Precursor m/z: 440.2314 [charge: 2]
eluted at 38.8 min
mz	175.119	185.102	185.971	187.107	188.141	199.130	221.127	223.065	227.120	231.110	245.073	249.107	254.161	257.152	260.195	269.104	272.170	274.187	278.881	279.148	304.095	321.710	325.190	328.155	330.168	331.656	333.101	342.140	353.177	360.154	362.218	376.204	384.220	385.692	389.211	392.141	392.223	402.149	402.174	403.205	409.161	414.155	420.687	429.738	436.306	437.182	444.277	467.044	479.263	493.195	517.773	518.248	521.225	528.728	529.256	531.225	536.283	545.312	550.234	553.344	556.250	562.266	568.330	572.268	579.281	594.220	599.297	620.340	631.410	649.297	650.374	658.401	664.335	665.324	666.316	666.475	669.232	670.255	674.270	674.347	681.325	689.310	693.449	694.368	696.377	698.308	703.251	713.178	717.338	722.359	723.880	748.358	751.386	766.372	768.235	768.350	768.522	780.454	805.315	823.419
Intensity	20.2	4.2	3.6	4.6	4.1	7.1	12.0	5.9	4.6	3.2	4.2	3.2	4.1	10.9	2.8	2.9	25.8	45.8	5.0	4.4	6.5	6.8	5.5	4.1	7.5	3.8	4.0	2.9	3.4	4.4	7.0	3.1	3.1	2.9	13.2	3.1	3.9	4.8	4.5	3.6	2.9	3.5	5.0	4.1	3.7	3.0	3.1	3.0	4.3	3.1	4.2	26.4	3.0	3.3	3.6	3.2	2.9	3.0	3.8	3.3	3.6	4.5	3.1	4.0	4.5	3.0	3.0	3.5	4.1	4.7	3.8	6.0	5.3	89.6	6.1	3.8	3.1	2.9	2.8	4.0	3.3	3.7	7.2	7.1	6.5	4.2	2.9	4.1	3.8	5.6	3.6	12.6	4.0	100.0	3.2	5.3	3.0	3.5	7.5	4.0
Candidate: ITFEDVR (high, 99%)
Molecular formula: C39H62N10O13
Monoisotopic mass: 878.4498 Da
Matched intensity: 39%
Cleavages seen: 5 of 6
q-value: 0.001
Neutral mass: 878.448 Da
Residues whose order the peaks leave open: F3-E4
Assigned peaks:
mz,ion
175.12,y1
274.19,y2
389.21,y3
665.32,y5
766.37,y6
748.36,y6-H2O
493.20,internal-TFED

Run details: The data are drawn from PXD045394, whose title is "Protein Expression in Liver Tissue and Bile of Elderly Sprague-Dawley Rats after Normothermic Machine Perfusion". Sample from Rattus norvegicus. Conditions of this sample: strain: Sprague-Dawley; material: liver tissue. Digestion of the proteins employed trypsin. Acquisition instrument: impact II.